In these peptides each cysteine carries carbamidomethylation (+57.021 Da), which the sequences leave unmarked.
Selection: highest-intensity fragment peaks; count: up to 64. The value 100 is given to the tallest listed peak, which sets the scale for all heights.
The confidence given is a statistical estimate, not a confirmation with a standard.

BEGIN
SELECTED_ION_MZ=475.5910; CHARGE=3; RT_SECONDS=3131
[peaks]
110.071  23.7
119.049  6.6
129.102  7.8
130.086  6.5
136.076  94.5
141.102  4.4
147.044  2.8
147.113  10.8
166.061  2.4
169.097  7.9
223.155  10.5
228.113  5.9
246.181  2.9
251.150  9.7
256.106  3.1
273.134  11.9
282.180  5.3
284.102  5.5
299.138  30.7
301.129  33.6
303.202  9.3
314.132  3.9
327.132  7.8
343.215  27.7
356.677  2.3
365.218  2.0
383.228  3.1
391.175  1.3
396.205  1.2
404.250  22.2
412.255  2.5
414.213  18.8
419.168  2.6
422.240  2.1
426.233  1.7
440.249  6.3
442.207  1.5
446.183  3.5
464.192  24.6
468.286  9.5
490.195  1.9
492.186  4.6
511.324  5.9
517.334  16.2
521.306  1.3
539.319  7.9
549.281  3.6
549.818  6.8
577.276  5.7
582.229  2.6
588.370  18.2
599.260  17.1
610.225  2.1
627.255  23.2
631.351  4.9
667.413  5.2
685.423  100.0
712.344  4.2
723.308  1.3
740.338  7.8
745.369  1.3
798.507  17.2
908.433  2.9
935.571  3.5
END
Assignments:
110.071: Imm-H
129.102: y(1)-H2O
130.086: y(1)-NH3
136.076: Imm-Y
141.102: internal-PA-CO
147.113: y(1)
169.097: internal-PA
223.155: internal-HI-CO
246.181: y(2)
251.150: internal-HI
273.134: internal-YH-CO
282.180: internal-IPA
299.138: a(2)
301.129: internal-YH
303.202: y(3)
314.132: b(4)++
327.132: b(2)
343.215: y(7)++
383.228: internal-PALT
404.250: y(4)
414.213: internal-YHI
440.249: internal-PALTG
464.192: internal-YYH
468.286: y(9)++
490.195: b(3)
517.334: y(5)
539.319: internal-PALTGV
549.818: y(10)++
577.276: internal-YYHI
588.370: y(6)
599.260: a(4)
627.255: b(4)
631.351: y(11)++
667.413: y(7)-H2O
685.423: y(7)
712.344: a(5)
740.338: b(5)
798.507: y(8)
908.433: b(7)
935.571: y(9)
Putative peptide: YYYHIPALTGVK, secure, 99%
Modified residues: none
Calculated mass: 1423.7500 Da
Observed mass: 1423.751 Da
Residues the ladder does not order: none

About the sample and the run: Sample organism: Homo sapiens. MS2 fragmentation method: HCD.